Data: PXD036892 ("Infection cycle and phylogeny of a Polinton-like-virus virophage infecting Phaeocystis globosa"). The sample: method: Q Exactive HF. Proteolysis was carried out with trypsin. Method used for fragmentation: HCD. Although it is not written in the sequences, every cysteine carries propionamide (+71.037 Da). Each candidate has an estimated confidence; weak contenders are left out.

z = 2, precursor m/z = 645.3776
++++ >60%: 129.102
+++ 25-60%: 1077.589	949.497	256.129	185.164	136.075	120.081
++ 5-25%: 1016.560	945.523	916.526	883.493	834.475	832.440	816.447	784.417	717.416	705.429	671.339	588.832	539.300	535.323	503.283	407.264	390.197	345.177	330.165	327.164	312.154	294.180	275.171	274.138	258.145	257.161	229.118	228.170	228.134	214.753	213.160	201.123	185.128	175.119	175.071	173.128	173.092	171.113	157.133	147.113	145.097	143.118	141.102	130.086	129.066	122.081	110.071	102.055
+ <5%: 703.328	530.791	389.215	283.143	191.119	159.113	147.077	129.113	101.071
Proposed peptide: IVKDE[Methyl]GVGAIFK (40%)
Precursor neutral mass: 1288.741 Da
Labelled peaks:
imm(F): 120.081
y1-18: 129.102
y1-17: 130.086
y1: 147.113
a2: 185.164
b2: 213.160
internal VGA: 228.134
y2: 294.180
internal GAIF: 389.215
y3: 407.264
y10-17^2: 530.791
y5: 535.323
y10^2: 539.300
y11^2: 588.832
y8: 834.475
b9: 883.493
y9: 949.497
y10: 1077.589